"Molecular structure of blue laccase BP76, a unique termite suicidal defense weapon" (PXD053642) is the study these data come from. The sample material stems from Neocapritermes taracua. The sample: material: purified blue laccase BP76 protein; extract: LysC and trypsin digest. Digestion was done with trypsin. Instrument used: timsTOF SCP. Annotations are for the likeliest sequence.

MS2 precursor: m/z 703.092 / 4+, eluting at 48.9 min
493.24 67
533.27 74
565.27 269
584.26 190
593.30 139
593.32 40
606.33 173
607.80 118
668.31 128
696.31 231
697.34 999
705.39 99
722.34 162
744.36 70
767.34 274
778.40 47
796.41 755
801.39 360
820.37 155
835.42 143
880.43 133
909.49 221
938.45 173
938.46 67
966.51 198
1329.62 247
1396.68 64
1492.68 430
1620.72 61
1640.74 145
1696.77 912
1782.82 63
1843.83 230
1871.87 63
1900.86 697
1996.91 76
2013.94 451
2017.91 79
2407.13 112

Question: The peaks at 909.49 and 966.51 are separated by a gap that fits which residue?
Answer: The separation is 57.02, consistent with glycine (G) at residue mass 57.02.

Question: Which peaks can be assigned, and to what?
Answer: 533.27 = y4, 801.39 = y7, 938.46 = y8, 607.80 = y10 2+, 1329.62 = y11, 1492.68 = y12, 820.37 = y13 2+, 1696.77 = y14, 1843.83 = y15, 1900.86 = y16, 2013.94 = y17, 584.26 = b5, 697.34 = b6, 796.41 = b7, 909.49 = b8, 966.51 = b9, 1996.91 = y17-NH3, 778.40 = b7-H2O

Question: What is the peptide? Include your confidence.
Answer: KPDENIVLGFGFYN[+0.9840]YLHGPNPFNR
Probability: 0.98

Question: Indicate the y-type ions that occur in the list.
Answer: y4, y7, y8, y10, y11, y12, y13, y14, y15, y16 and y17.

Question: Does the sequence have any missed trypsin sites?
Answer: No site was missed.